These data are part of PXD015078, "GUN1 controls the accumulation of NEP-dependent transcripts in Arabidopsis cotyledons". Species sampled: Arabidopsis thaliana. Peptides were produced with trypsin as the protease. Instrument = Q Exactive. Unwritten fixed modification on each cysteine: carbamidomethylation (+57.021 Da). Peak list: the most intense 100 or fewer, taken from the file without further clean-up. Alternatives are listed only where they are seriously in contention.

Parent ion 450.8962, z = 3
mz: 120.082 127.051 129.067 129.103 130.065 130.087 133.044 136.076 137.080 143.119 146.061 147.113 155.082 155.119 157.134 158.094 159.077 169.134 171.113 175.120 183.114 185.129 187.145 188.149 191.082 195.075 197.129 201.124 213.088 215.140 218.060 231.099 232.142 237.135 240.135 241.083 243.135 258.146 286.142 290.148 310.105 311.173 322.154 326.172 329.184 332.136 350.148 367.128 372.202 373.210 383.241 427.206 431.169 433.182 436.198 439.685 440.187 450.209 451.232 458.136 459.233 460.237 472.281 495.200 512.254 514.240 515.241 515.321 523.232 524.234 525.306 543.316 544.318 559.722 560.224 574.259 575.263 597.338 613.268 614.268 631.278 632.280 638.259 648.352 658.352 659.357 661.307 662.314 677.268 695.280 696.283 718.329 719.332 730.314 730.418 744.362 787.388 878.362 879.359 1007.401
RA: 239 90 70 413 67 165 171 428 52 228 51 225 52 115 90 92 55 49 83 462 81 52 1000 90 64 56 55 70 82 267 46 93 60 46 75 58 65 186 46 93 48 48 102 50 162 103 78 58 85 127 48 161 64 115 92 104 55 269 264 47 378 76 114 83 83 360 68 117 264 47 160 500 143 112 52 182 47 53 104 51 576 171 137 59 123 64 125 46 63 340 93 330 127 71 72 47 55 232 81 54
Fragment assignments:
y1 175.120
y2 322.154
y3 436.198
y4 523.232
y5 638.259
y6 695.280
b2 258.146
b4 472.281
b5 543.316
y1-NH3 158.094
y3-CH4SO 372.202
y4-CH4SO 459.233
y5-CH4SO 574.259
y6-CH4SO 631.278
y6-H2O 677.268
y7-CH4SO 744.362
b2-H2O 240.135
b5-H2O 525.306
a5 515.321
LGD internal 286.142
y4-CH4SO iso1 460.237
y4 iso1 524.234
b5 iso1 544.318
y5-CH4SO iso1 575.263
y6-CH4SO iso1 632.280
y6 iso1 696.283
First choice: KETLALGDSNM[+15.9949]R
Confidence in the match: 0.99
Molecular formula: C54H95N17O21S
Mass error: +4.3 ppm
Intensity explained: 33%
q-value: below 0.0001
Order not shown by the fragments: K1-E2, T3-L4